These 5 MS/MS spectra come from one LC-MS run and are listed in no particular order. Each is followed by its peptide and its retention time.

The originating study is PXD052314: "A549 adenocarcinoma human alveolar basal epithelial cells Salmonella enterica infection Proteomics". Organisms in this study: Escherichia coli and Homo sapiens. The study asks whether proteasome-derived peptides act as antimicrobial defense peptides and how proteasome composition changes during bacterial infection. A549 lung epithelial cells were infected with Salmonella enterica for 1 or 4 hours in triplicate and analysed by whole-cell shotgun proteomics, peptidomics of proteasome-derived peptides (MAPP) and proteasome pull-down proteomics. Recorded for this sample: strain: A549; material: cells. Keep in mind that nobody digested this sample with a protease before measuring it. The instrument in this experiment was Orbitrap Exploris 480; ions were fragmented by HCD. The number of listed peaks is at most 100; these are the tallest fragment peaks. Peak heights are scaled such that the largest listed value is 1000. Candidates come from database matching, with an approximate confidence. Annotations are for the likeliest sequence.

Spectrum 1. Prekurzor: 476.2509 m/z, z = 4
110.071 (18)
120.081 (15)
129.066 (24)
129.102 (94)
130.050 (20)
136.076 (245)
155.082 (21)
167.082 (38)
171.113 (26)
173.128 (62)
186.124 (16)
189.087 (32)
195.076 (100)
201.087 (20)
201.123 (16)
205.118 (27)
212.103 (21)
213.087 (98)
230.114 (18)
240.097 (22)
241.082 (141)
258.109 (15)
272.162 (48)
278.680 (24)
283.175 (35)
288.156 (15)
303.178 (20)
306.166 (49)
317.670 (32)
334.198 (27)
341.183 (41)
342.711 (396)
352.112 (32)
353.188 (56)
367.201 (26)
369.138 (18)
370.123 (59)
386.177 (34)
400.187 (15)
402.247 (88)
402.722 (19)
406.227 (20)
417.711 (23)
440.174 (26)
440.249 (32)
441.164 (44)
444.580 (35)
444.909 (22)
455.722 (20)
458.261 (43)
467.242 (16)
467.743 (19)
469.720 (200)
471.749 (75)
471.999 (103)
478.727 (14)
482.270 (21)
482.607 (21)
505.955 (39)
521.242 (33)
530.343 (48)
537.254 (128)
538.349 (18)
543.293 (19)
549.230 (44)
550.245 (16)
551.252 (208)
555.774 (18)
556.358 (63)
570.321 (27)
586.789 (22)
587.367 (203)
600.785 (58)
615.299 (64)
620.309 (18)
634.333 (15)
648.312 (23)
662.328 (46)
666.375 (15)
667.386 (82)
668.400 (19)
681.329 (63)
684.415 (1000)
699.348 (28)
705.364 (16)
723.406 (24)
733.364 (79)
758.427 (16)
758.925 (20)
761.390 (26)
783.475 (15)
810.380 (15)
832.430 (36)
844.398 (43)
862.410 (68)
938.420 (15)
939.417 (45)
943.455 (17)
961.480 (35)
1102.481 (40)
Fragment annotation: 129.066 is y1-H2O, 130.050 is y1-NH3, 136.076 is imm(Y), 155.082 is int PG, 186.124 is int GK, 201.087 is int EA, 230.114 is a2, 240.097 is b2-H2O, 241.082 is b2-NH3, 258.109 is b2, 283.175 is int PGK, 303.178 is y2, 334.198 is y6-NH3++, 342.711 is y6++, 369.138 is b3-H2O, 370.123 is b3-NH3, 386.177 is int DRN, 402.247 is y3, 406.227 is y10+++, 440.174 is b4-H2O, 441.164 is b4-NH3, 444.580 is y11+++, 469.720 is b8-H2O++, 471.749 is precursor-H2O++++, 471.999 is precursor-NH3++++, 478.727 is b8++, 482.270 is y12+++, 482.607 is y12+++ M+1, 505.955 is y13+++, 530.343 is y4, 538.349 is int PGKVR, 551.252 is b9-H2O++, 587.367 is y5, 600.785 is b10-H2O++, 666.375 is y11++, 667.386 is y6-NH3, 684.415 is y6, 758.427 is y13++, 758.925 is y13++ M+1, 783.475 is y7, 938.420 is b8-H2O, 939.417 is b8-NH3, 1102.481 is b9-NH3
Leading candidate: QEEAIDRNYVPGKVRQ, firm
RT (min): 30.3

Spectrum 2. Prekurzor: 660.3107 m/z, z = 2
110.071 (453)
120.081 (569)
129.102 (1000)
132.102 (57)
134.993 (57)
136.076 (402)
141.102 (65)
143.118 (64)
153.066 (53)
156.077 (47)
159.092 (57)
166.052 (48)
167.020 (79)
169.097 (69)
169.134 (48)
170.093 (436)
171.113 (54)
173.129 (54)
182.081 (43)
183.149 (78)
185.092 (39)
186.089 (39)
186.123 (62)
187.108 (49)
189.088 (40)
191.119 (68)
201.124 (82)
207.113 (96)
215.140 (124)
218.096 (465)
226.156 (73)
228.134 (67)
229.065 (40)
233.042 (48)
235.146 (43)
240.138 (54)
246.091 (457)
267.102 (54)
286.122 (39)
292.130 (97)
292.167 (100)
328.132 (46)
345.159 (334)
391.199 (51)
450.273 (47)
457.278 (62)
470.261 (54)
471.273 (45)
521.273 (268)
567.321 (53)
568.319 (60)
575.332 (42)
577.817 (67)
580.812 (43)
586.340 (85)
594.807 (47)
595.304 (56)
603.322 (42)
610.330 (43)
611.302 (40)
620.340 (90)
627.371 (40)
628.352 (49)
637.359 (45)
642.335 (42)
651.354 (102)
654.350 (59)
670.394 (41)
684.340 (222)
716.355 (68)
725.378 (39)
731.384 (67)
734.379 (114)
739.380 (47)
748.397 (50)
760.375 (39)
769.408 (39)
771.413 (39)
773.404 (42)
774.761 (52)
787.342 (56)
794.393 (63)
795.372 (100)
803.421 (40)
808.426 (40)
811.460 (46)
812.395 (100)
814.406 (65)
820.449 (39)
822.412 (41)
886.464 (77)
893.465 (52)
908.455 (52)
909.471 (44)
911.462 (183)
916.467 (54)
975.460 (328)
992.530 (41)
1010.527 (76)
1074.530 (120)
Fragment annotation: 132.102 is y1, 136.076 is imm(Y), 171.113 is y2-H2O, 218.096 is a2, 229.065 is b2-NH3, 246.091 is b2, 328.132 is b3-NH3, 345.159 is b3, 391.199 is int VYQ, 457.278 is y5-CH4SO, 521.273 is y5, 620.340 is y6-CH4SO, 684.340 is y6, 748.397 is y7-CH4SO, 795.372 is y7-NH3, 812.395 is y7, 911.462 is y8-CH4SO, 975.460 is y8, 1010.527 is y9-CH4SO, 1074.530 is y9
Leading candidate: NMVYQYKGM[+15.9949]GL, firm
RT (min): 46.8

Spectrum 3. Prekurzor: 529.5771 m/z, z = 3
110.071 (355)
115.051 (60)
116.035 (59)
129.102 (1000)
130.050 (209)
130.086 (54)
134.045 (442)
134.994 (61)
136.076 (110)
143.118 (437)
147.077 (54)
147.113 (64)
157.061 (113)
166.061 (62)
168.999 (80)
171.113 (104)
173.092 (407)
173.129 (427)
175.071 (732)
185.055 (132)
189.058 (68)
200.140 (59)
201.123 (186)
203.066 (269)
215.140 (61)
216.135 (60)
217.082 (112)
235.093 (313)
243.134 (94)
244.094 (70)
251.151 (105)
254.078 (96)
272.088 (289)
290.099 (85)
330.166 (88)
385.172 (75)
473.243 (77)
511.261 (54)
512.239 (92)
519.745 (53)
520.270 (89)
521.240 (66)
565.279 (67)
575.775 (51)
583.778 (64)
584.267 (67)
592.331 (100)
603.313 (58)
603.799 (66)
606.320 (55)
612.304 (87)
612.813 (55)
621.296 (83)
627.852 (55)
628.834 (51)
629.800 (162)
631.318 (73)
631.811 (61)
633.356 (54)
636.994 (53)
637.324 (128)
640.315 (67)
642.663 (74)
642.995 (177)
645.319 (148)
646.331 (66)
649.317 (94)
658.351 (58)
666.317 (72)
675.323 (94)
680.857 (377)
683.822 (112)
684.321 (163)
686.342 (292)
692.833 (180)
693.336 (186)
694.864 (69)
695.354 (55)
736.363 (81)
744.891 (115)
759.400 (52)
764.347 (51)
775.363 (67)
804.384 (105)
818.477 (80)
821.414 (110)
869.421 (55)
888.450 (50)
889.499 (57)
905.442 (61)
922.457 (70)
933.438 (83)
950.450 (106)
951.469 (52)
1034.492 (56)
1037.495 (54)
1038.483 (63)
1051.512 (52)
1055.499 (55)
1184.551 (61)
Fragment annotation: 116.035 is y1-H2O, 134.045 is y1, 136.076 is imm(Y), 175.071 is a2, 185.055 is b2-H2O, 203.066 is b2, 217.082 is y2-H2O, 235.093 is y2, 272.088 is b3-H2O, 290.099 is b3, 330.166 is int SLE, 385.172 is b4-H2O, 519.745 is y9-NH3++, 583.778 is y10-H2O++, 584.267 is y10-NH3++, 640.315 is y11-H2O++, 649.317 is y11++, 683.822 is y12-H2O++, 684.321 is y12-NH3++, 692.833 is y12++, 693.336 is y12++ M+1, 764.347 is y7, 951.469 is b8, 1037.495 is y9-H2O, 1038.483 is y9-NH3, 1055.499 is y9, 1184.551 is y10
Leading candidate: DSSLEYKKGESQTD, firm
RT (min): 18.1

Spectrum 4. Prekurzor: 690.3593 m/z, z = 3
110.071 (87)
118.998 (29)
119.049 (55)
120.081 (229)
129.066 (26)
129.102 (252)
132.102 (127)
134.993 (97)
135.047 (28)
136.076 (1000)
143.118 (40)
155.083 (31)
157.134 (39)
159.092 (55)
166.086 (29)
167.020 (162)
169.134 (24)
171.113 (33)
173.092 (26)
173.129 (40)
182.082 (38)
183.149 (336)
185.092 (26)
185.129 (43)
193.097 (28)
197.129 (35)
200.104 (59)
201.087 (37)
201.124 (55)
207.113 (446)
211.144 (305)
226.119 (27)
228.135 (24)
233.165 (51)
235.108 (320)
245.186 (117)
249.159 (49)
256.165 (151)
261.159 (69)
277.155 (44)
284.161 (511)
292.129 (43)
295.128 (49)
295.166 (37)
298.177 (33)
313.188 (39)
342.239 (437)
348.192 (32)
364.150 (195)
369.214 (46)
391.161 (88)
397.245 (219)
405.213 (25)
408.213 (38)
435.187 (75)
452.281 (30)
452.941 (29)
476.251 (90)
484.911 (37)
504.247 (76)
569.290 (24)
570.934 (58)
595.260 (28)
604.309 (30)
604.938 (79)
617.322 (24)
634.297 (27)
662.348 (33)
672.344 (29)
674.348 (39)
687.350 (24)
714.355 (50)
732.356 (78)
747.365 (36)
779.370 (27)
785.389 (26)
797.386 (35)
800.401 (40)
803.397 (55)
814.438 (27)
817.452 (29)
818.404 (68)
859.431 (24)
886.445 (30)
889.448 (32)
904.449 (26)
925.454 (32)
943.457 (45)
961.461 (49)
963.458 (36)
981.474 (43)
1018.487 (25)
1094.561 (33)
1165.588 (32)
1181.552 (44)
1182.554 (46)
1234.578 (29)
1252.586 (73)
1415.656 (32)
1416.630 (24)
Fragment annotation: 132.102 is y1, 136.076 is imm(Y), 207.113 is a2, 235.108 is b2, 245.186 is y2, 292.129 is int YGA, 298.177 is int PSL, 313.188 is int LAQ, 342.239 is y3, 348.192 is int AYL, 364.150 is b3, 369.214 is int APSL, 405.213 is int GAYL, 435.187 is b4, 476.251 is int YLAQ, 714.355 is b7-H2O, 732.356 is b7, 785.389 is b8-H2O, 803.397 is b8, 904.449 is b9, 943.457 is b10-H2O, 961.461 is b10, 1181.552 is b12, 1182.554 is b12 M+1, 1234.578 is b13-H2O, 1252.586 is b13, 1415.656 is b14
Leading candidate: AYEAPSLATGYGAYLAQPLL, firm
RT (min): 93.0

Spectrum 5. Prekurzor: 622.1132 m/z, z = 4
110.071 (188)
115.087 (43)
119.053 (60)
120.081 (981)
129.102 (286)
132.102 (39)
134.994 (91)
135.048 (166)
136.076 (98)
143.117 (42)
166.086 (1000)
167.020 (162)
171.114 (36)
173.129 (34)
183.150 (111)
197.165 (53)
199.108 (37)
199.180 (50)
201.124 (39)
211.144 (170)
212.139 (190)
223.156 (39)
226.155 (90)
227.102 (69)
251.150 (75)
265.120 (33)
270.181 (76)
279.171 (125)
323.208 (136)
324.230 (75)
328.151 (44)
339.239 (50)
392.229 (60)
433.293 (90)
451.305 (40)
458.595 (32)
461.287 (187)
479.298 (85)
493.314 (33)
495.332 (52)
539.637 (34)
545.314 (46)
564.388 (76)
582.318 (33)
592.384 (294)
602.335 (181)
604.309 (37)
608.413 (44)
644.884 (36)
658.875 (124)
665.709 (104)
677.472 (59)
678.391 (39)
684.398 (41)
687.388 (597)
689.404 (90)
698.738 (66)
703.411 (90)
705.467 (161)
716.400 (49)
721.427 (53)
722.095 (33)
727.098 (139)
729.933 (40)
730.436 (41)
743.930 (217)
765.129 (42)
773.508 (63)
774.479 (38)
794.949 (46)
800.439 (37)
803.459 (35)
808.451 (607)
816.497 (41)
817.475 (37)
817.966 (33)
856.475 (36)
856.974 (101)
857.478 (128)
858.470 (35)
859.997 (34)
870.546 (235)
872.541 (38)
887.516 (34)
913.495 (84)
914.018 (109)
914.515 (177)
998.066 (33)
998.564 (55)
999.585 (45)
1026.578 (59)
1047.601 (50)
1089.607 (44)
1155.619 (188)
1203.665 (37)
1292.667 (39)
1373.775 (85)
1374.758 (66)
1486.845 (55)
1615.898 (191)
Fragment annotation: 110.071 is imm(H), 120.081 is imm(F), 143.117 is int LG-CO, 166.086 is y1, 171.114 is int LG, 183.150 is a2, 199.108 is int PE-CO, 211.144 is b2, 223.156 is int LH-CO, 226.155 is int PK, 227.102 is int PE, 251.150 is int LH, 270.181 is int GVL, 279.171 is y2, 323.208 is int PPK, 324.230 is b3, 433.293 is a4, 458.595 is b12+++, 461.287 is b4, 479.298 is int PPKGV, 495.332 is int PKGVL, 545.314 is b9++, 592.384 is int PPKGVL, 602.335 is b10++, 608.413 is int PKGVLL, 658.875 is b11++, 665.709 is b18+++, 678.391 is b12-H2O++, 687.388 is b6, 698.738 is b19+++, 743.930 is b13++, 808.451 is b14++, 856.974 is b15++, 857.478 is b15++ M+1, 870.546 is y8, 998.066 is b18++, 998.564 is b18++ M+1, 999.585 is y9, 1047.601 is b19++, 1089.607 is b9, 1203.665 is b10, 1373.775 is b12, 1486.845 is b13, 1615.898 is b14
Leading candidate: PLLHPERFVNLGIEPPKGVLLF, firm
RT (min): 89.8